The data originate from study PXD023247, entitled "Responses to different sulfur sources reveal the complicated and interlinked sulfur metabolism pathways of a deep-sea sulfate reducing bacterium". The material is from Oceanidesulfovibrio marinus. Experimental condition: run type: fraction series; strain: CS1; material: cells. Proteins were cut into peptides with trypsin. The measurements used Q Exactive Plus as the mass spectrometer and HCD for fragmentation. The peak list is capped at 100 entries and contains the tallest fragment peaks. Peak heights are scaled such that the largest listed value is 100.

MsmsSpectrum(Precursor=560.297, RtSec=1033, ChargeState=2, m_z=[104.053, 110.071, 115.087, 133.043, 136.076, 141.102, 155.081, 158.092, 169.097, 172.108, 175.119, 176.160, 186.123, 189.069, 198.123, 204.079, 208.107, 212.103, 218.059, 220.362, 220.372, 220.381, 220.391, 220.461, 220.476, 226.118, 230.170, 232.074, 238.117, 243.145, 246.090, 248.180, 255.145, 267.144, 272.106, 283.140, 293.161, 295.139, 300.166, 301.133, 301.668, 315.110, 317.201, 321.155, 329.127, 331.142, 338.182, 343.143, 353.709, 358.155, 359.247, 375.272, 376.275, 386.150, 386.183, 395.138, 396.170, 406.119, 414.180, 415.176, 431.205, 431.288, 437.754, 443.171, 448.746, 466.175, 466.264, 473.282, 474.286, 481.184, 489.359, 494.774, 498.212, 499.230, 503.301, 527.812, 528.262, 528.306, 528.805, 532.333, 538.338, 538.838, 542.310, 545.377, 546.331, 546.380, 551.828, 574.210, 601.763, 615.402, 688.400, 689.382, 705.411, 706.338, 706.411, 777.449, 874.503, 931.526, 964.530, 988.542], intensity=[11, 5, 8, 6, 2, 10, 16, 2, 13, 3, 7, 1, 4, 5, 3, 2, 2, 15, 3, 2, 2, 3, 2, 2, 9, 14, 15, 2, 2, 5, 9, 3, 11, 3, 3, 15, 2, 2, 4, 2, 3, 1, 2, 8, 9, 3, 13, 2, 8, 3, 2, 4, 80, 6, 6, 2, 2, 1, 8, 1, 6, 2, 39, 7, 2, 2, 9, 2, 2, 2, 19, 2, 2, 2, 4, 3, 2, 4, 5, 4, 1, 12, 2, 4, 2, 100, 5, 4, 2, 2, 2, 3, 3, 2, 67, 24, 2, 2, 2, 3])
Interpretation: MGGPAC(cam)GIK(tmt) (99%)
Elemental formula: C44[13C]4H83N12[15N]O13S2
Theoretical neutral mass: 1118.5779 Da
Share of listed intensity explained: 71%
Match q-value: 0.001
Neutral mass: 1118.579 Da
Explained peaks: 104.053 [immonium M], 133.043 [immonium C(cam)], 141.102 [internal PA-CO], 155.081 [internal GP], 169.097 [internal PA], 189.069 [b2], 204.079 [internal AC(cam)-CO], 212.103 [internal GGP], 218.059 [internal C(cam)G], 226.118 [internal GPA], 230.170 [whole tag], 232.074 [internal AC(cam)], 246.090 [b3], 283.140 [internal GGPA], 329.127 [internal PAC(cam)], 331.142 [internal C(cam)GI], 343.143 [b4], 353.709 [y4++], 359.247 [y1-NH3], 376.275 [y1], 386.150 [internal GPAC(cam)], 386.183 [a5], 396.170 [b5-H2O], 414.180 [b5], 437.754 [y6++], 466.264 [y7++], 489.359 [y2], 494.774 [y8++], 499.230 [internal PAC(cam)GI], 546.380 [y3], 574.210 [b6], 688.400 [y4-H2O], 689.382 [y4-NH3], 706.411 [y4], 777.449 [y5], 874.503 [y6], 931.526 [y7], 988.542 [y8]